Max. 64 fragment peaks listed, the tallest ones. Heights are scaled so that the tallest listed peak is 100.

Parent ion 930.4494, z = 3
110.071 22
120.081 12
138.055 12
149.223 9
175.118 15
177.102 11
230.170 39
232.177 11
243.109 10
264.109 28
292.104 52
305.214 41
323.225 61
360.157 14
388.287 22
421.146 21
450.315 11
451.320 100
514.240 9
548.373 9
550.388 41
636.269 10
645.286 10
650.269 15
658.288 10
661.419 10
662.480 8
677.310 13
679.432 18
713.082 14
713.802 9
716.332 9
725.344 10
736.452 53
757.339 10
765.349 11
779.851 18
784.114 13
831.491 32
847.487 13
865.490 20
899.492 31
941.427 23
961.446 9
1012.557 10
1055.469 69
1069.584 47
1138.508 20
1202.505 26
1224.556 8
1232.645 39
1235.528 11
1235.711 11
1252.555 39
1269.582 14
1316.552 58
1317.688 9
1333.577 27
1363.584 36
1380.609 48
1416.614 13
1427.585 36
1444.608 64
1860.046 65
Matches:
#1 [TMTpro]-GN[Ammonia-loss]HETDNM[Oxidation]NQIYGFEGEVK[TMTpro] (prob. 65%)
#2 none of these (prob. 35%)
Assignments:
* 451.32 = y1
* 550.39 = y2
* 679.43 = y3
* 736.45 = y4
* 865.49 = y5
* 1012.56 = y6
* 1069.58 = y7
* 1232.65 = y8
* 941.43 = b6
* 1055.47 = b7
* 1202.51 = b8
* 1316.55 = b9
* 1444.61 = b10
* 661.42 = y3-18
* 847.49 = y5-18
* 1138.51 = b8-64
* 1252.56 = b9-64
* 650.27 = b9-17^2+
* 1380.61 = b10-64
* 1427.59 = b10-17
* 713.80 = b10-18^2+
* 1416.61 = a10
* 243.11 = int(NQ)
* 110.07 = imm H
* 120.08 = imm F
* 305.21 = intact tag

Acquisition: Sample species: Mus musculus. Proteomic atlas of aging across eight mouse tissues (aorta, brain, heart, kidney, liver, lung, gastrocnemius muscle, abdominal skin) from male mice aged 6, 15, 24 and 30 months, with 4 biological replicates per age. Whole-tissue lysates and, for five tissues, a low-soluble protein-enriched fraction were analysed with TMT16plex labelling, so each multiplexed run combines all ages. Tissue pulverised in liquid nitrogen; whole-tissue lysate in Laemmli buffer or low-soluble fraction after SDS/water washes; S-Trap trypsin digestion, TMT16plex labelling, high-pH RP fractionation; nano-LC C18 on Orbitrap Fusion Lumos, positive DDA. The sample: strain: C57BL/6J; genotype: wild type; mixed in run: ages 6, 15, 24 and 30 months. Protease: trypsin. The instrument used was Orbitrap Fusion Lumos.